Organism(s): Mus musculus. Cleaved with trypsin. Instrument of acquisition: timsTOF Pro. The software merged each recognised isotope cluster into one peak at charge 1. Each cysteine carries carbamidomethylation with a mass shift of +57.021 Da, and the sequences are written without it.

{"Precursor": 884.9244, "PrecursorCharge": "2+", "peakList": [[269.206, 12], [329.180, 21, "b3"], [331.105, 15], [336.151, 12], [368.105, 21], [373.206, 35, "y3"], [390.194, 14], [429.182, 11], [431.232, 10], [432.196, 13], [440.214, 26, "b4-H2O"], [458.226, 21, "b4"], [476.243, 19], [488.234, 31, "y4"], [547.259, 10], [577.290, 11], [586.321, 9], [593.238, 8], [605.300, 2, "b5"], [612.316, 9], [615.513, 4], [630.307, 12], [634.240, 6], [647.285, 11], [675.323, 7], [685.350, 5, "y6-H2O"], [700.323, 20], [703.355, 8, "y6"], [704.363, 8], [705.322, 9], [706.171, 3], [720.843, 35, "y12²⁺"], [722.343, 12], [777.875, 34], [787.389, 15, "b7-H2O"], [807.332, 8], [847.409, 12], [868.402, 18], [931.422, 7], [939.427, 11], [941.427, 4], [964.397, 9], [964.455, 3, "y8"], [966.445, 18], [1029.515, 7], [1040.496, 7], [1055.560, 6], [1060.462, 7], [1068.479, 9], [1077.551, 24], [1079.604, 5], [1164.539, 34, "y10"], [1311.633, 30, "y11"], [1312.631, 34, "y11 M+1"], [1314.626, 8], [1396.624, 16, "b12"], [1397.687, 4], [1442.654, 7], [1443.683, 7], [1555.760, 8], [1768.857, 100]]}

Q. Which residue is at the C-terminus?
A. K = lysine.

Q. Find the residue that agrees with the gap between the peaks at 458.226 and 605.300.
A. Gap 147.074: phenylalanine (F), residue mass 147.068.

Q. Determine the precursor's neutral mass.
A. Subtract 1.00728 from the m/z and multiply the result by 2: 1767.834 Da.

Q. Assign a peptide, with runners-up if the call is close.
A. SQIEFSLCTSKDPEK
ID confidence: 0.99

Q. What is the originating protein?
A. Endoplasmic reticulum aminopeptidase 1 (Erap1, Q9EQH2), residues 788 to 802.

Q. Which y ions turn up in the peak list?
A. y3, y4, y6, y8, y10, y11 and y12.

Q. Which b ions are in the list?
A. b3, b4, b5 and b12.